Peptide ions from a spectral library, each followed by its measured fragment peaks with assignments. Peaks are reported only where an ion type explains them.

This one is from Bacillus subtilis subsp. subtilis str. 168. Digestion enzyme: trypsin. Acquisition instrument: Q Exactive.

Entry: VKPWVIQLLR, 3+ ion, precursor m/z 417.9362
moz:101.072 rel_int:34 label:immonium Q
moz:175.119 rel_int:100 label:y1
moz:288.203 rel_int:39 label:y2
moz:383.206 rel_int:52 label:int PWV
moz:401.287 rel_int:78 label:y3
moz:511.304 rel_int:32 label:b4
moz:512.317 rel_int:61 label:y4-NH3
moz:529.342 rel_int:100 label:y4
moz:642.426 rel_int:44 label:y5
Conf.: very strong